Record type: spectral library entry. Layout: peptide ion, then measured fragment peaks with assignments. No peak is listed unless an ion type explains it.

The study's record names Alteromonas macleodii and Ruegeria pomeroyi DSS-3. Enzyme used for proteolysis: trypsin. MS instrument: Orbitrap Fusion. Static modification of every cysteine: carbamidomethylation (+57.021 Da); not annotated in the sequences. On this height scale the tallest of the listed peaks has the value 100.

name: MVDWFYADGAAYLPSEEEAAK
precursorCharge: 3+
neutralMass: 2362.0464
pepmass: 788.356
mz: [157.097, 159.091, 185.092, 187.072, 203.121, 207.112, 218.151, 231.116, 235.108, 244.092, 259.093, 274.119, 289.186, 296.123, 302.114, 314.134, 330.131, 346.145, 350.135, 407.157, 418.229, 430.703, 443.177, 449.184, 504.224, 532.226, 547.272, 572.219, 643.256, 676.314, 679.289, 763.345, 860.398, 973.484, 1085.430, 1136.539, 1156.475, 1207.590, 1227.506]
intensity: [3, 8, 4, 3, 17, 5, 4, 6, 6, 6, 3, 4, 7, 5, 6, 6, 3, 9, 3, 3, 8, 31, 11, 8, 4, 4, 7, 10, 11, 6, 6, 16, 100, 13, 6, 8, 7, 3, 6]
label: ["internal-PS-CO", "imm. W", "internal-PS", "internal-AD", "a2", "internal-YA-CO", "y2", "b2", "internal-YA", "internal-ADG", "internal-EE", "internal-DW-CO", "y3", "internal-PSE-H2O", "internal-DW", "internal-PSE", "internal-EEA", "b3", "internal-YAD", "internal-YADG", "y4", "y8 2+", "internal-PSEE", "internal-DWF", "a4", "b4", "y5", "internal-PSEEE", "internal-PSEEEA", "y6", "b5", "y7", "y8", "y9", "b9", "y10", "b10", "y11", "b11"]
Certainty: 99%

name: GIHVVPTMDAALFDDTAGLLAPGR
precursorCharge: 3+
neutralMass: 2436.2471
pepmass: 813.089
mz: [171.113, 175.119, 242.150, 308.172, 312.166, 329.193, 371.193, 400.230, 407.239, 445.174, 475.742, 506.309, 511.258, 513.314, 546.778, 547.281, 626.397, 683.419, 754.454, 855.506, 950.474, 970.534, 1021.516, 1085.555, 1092.548, 1205.631, 1232.627]
intensity: [52, 21, 8, 24, 20, 100, 10, 73, 31, 19, 17, 40, 21, 34, 10, 11, 13, 50, 24, 18, 10, 15, 13, 30, 33, 13, 29]
label: ["b2", "y1", "internal-AGL", "b3", "y3-NH3", "y3", "internal-DAAL", "y4", "b4", "internal-PTMD", "b9 2+", "b5", "b10 2+", "y5", "b11 2+", "b11 2+ isotope", "y6", "y7", "y8", "y9", "b9", "y10", "b10", "y11", "b11", "b12", "y12"]
Certainty: 99%

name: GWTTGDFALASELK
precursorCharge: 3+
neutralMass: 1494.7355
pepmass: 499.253
mz: [157.133, 159.076, 159.092, 175.107, 185.092, 185.128, 189.087, 191.118, 203.102, 216.113, 217.082, 219.112, 242.186, 244.108, 260.197, 270.107, 272.162, 274.102, 288.118, 320.123, 330.167, 345.155, 371.229, 375.151, 389.240, 401.204, 428.192, 476.272, 529.299, 547.308, 600.239, 618.250, 660.392, 731.429, 747.311, 765.323, 818.344, 836.362, 878.496, 993.524, 1050.543]
intensity: [17, 13, 18, 17, 10, 16, 4, 4, 13, 56, 17, 6, 7, 46, 54, 25, 4, 16, 22, 5, 7, 7, 11, 14, 8, 14, 6, 55, 7, 100, 12, 11, 63, 22, 12, 5, 10, 5, 8, 4, 14]
label: ["internal-AL-CO", "internal-TG", "imm. W", "internal-TT-CO", "internal-TT-H2O", "internal-AL", "internal-SE-CO", "internal-FA-CO", "internal-TT", "a2", "internal-SE", "internal-FA", "y2-H2O", "b2", "y2", "internal-ASE-H2O", "internal-LAS", "internal-TGD", "internal-ASE", "internal-GDF", "internal-SEL", "b3", "y3-H2O", "internal-TTGD", "y3", "internal-LASE", "b4-H2O", "y4", "y5-H2O", "y5", "b6-H2O", "b6", "y6", "y7", "b7-H2O", "b7", "b8-H2O", "b8", "y8", "y9", "y10"]
Certainty: 99%